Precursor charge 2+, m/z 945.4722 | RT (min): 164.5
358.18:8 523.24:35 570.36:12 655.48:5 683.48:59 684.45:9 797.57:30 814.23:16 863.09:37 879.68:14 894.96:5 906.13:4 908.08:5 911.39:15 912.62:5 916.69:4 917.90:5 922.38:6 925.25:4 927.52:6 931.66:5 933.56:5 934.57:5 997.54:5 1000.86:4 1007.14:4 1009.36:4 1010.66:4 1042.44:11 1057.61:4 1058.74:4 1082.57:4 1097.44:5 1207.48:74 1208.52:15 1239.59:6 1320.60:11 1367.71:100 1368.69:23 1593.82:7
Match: FPIVIIPTNDEQPEMF (prob. 99%)
Mods: none | Molecular formula: C88H132N18O26S | Matched intensity: 64% | Bond coverage: 7 of 15 | Species: Homo sapiens
Fragment matches:
358.18,b(3)
523.24,y(4)
570.36,b(5)
655.48,a(6)
683.48,b(6)
684.45,b(6) isotope
1009.36,y(8)
1082.57,a(10)
1207.48,y(10)
1208.52,y(10) isotope
1239.59,b(11)
1320.60,y(11)
1367.71,b(12)
1368.69,b(12) isotope
1593.82,b(14)

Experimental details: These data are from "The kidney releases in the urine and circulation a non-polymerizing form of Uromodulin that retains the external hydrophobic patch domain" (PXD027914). Sample origin: Homo sapiens. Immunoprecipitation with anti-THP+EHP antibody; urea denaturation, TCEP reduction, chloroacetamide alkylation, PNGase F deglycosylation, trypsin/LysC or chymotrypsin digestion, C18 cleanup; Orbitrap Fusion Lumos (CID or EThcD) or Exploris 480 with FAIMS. Experimental condition: method: Orbitrap Fusion Lumos, chymotrypsin digest, CID. Proteins were proteolysed with chymotrypsin. Fragmentation method: CID. Fragment m/z values are accurate only to about 0.5.